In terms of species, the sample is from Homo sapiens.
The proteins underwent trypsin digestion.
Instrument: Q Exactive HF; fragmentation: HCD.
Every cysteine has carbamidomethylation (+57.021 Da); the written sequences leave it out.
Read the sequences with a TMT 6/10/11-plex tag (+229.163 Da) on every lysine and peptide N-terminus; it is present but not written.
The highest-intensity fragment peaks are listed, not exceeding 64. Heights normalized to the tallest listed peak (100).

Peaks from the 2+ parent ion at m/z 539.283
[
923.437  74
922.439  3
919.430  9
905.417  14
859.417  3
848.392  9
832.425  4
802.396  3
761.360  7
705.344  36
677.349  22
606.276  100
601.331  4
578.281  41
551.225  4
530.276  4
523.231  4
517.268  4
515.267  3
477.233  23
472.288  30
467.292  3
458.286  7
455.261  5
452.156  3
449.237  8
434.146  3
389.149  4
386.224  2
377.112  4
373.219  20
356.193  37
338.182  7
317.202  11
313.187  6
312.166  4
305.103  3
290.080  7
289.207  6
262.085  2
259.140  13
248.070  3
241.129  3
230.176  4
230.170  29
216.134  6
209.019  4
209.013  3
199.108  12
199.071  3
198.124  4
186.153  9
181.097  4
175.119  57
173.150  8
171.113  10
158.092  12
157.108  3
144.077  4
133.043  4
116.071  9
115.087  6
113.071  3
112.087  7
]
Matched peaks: 175.119 (y1+ +R), 373.219 (y3+ +PT), 472.288 (y4+ +V), 601.331 (y5+ +E), 761.360 (y6+ +C), 317.202 (b1+ +S), 477.233 (b2+ +C), 606.276 (b3+ +E), 705.344 (b4+ +V), 802.396 (b5+ +P), 157.108 (y1-H2O+), 158.092 (y1-NH3+), 259.140 (y2-NH3+), 356.193 (y3-NH3+), 455.261 (y4-NH3+), 289.207 (a1+), 449.237 (a2+), 578.281 (a3+), 677.349 (a4+), 530.276 (prec-H2O++), 171.113 (internal PT-CO), 181.097 (internal PT-H2O), 199.108 (internal PT), 262.085 (internal CE-CO), 290.080 (internal CE), 389.149 (internal CEV), 112.087 (imm. R-NH3), 133.043 (imm. C(cam)), 230.170 (tag ion)
Best hit: SCEVPTR
Est. probability: 99%
Modifications: only the fixed ones | Chemical formula: C41[13C]4H77N12[15N]O15S | Theoretical neutral mass: 1076.5487 Da | Share of listed intensity explained: 68% | Bond coverage: 6 of 6 | Protein match: Complement decay-accelerating factor (CD55, P08174) | Location: 97-103 | Residues whose order the peaks leave open: none